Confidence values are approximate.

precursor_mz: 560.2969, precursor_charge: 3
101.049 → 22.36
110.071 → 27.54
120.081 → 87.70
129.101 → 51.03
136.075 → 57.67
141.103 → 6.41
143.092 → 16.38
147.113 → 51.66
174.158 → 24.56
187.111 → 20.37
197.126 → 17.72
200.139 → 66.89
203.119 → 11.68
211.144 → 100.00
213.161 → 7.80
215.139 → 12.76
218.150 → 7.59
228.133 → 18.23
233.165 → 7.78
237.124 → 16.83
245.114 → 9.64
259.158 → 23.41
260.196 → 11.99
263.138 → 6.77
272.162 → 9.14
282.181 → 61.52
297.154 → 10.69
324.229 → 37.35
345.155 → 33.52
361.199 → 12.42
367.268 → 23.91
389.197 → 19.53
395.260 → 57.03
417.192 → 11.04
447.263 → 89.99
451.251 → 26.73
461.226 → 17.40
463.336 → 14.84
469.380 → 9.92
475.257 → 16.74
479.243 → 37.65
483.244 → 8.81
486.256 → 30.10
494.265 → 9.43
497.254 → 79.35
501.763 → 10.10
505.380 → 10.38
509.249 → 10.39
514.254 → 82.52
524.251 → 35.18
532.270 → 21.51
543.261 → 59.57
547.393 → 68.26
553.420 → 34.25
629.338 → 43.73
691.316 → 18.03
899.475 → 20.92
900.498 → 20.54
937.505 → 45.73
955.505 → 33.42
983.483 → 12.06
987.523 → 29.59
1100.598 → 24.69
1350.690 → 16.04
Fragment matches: 147.11 = y1+ +K; 260.20 = y2+ +L; 900.50 = y7+; 987.52 = y8+ +S; 494.27 = y8++; 1100.60 = y9+ +L; 1350.69 = y11+ +SY; 228.13 = b2+ +NL; 129.10 = y1-H2O+; 200.14 = a2+; 110.07 = Imm-H; 120.08 = Imm-F; 136.08 = Imm-Y
Assignment: NLTSYLSHQIDFLK (99%)
Modifications: none | Error: -2.2 ppm | Explained intensity: 25% | Cleavages seen: 7 of 13 | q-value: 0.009 | Observed mass: 1677.869 Da

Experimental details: Digestion enzyme: trypsin.